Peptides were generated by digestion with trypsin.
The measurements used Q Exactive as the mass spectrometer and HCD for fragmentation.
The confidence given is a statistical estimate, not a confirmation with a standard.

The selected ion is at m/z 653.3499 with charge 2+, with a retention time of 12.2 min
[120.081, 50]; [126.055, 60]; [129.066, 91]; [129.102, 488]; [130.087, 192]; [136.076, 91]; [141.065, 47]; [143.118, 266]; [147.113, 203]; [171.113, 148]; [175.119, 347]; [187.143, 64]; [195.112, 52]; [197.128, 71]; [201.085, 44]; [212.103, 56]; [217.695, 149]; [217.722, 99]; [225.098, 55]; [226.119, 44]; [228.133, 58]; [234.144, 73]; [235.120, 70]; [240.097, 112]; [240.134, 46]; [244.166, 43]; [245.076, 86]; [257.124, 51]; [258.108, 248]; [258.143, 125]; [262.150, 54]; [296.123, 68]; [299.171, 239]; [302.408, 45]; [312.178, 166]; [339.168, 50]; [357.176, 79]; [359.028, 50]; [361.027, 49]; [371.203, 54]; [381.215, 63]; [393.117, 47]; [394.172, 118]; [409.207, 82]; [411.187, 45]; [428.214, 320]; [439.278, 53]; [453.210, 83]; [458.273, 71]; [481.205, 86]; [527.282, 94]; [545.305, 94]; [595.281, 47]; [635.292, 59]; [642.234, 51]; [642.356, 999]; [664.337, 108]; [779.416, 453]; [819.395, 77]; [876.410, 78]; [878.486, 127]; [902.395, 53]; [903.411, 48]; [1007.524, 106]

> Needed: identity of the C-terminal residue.
Arginine (R)

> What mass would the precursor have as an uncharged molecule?
1304.685 Da [(m/z − 1.00728) × 2].

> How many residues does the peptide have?
A total of 12 residues.

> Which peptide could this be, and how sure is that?
1) AVQEVHPSPVSR, 0.99

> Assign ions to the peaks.
143.118 is a2, 171.113 is b2, 175.119 is y1, 197.128 is internal PV, 228.133 is internal VQ, 235.120 is internal HP, 240.097 is internal QE-H2O, 258.108 is internal QE, 262.150 is y2, 299.171 is b3, 339.168 is internal VQE-H2O, 357.176 is internal VQE, 381.215 is internal PSPV, 411.187 is b4-NH3, 428.214 is b4, 458.273 is y4, 527.282 is b5, 545.305 is y5, 642.356 is y6, 664.337 is b6, 779.416 is y7, 878.486 is y8, 1007.524 is y9

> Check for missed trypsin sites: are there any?
Missed cleavages: none.

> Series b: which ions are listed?
b2, b3, b4, b5 and b6.

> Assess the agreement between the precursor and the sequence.
The error is +1.2 ppm relative to the theoretical m/z of 653.3491.

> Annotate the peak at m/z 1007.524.
m/z 1007.524 represents y9, namely the last 9 residues (EVHPSPVSR), charge 1+.